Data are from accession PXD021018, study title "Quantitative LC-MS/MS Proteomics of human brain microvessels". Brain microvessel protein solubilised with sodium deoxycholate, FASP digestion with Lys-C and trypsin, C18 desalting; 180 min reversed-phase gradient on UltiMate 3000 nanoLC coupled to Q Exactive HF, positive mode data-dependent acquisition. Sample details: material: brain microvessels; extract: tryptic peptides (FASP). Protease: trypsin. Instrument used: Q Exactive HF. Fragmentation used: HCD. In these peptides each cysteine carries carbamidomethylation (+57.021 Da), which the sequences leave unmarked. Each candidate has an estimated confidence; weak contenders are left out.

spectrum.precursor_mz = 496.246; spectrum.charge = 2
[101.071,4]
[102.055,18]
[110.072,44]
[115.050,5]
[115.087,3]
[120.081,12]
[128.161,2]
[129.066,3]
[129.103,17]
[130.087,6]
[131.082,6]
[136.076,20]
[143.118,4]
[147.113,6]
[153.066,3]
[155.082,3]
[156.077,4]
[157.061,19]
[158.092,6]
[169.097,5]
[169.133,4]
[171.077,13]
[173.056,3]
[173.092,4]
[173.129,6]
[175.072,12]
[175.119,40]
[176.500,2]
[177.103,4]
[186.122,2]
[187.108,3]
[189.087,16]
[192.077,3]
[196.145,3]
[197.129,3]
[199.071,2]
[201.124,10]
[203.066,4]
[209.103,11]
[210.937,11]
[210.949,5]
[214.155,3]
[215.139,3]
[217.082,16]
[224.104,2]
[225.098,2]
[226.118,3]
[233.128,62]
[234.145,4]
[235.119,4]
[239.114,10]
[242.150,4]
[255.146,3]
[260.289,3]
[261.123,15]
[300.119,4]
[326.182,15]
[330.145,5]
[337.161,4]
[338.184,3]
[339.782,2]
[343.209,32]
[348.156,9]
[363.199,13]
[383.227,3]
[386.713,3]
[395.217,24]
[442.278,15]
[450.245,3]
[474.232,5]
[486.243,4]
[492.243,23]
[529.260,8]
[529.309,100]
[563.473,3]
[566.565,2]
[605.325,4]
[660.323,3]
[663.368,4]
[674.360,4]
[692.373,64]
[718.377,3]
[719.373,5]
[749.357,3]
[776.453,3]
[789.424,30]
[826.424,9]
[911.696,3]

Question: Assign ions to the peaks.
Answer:
175.119 → y1
343.209 → y3
442.278 → y4
529.309 → y5
692.373 → y6
789.424 → y7
395.217 → y7^2
203.066 → b2
300.119 → b3
158.092 → y1-NH3
326.182 → y3-NH3
674.360 → y6-H2O
175.072 → a2
169.097 → internal PA
169.133 → internal VP-CO
187.108 → internal SV
197.129 → internal VP
233.128 → internal PY-CO
261.123 → internal PY
330.145 → internal PYS-H2O
348.156 → internal PYS
136.076 → immonium Y

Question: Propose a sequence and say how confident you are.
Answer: {"SDPYSVPAR": "99%"}

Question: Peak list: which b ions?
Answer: b2 and b3.

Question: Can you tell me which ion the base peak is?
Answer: Assignment for m/z 529.309: y5, i.e. the last 5 residues (SVPAR), charge 1+.

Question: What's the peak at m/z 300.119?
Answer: The peak at m/z 300.119 comes from b3, that is, the first 3 residues (SDP), charge 1+.